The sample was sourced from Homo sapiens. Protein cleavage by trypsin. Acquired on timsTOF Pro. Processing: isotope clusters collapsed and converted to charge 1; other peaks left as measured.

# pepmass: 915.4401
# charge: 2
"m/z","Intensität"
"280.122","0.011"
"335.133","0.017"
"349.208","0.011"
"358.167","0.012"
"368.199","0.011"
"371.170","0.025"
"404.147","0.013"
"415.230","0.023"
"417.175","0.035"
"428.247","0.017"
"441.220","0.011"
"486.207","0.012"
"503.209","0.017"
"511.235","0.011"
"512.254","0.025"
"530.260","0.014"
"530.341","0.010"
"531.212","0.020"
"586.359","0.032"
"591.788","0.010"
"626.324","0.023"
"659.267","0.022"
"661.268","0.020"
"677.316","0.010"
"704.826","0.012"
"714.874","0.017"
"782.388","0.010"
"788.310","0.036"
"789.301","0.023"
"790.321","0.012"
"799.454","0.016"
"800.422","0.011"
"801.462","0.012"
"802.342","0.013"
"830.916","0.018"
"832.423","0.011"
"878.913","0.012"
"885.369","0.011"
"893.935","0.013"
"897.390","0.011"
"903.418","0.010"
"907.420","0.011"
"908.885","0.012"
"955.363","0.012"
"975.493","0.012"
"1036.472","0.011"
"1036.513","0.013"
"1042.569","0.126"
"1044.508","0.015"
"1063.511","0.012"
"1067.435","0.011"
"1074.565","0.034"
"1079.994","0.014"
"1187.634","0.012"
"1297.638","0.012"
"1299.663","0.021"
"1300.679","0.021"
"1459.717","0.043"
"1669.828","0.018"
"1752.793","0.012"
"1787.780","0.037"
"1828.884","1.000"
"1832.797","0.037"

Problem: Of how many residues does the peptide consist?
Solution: Its length is 15 residues.

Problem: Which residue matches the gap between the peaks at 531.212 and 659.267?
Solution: They sit 128.055 apart, and that matches glutamine (Q) (residue mass 128.059).

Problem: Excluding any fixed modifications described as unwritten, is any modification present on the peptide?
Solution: Yep: carbamidomethylation on C1 and carbamidomethylation on C4.

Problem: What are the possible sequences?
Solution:
- C(cam)PLC(cam)QEPFPDGLQLR	99%

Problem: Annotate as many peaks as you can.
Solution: 371.170 (b3+), 503.209 (a4+), 531.212 (b4+), 586.359 (y5+), 659.267 (b5+), 788.310 (b6+), 885.369 (b7+), 1042.569 (y9+), 1299.663 (y11+), 1459.717 (y12+), 1669.828 (y14+)

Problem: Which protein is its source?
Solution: E3 ubiquitin-protein ligase TRIM47 (TRIM47, Q96LD4), residues 54 to 68.

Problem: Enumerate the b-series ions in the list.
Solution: b3, b4, b5, b6 and b7.